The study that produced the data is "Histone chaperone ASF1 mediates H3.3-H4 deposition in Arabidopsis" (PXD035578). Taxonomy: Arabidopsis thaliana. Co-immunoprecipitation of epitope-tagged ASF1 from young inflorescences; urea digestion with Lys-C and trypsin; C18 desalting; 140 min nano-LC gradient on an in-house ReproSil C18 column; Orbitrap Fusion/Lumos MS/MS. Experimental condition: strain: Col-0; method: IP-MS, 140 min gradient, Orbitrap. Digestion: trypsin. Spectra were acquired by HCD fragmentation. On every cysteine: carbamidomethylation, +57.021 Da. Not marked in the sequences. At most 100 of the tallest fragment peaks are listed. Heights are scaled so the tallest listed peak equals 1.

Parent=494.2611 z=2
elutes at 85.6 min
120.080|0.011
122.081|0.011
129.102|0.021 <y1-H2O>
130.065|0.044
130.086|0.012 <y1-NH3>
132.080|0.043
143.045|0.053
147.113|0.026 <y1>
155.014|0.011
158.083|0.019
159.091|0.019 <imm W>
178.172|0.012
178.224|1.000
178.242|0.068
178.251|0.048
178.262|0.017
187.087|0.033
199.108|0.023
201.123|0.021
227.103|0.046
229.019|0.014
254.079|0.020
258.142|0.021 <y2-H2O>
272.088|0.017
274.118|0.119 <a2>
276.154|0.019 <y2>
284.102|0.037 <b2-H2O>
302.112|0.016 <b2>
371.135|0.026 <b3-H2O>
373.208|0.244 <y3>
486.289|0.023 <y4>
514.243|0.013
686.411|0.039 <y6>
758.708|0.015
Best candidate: DWSLIPEK
Certainty: 0.99
Formula: C46H70N10O14
Monoisotopic mass: 986.5073 Da
Intensity explained: 29%
Precursor neutral mass: 986.508 Da
Stretches of unproven order: D1-W2, S3-L4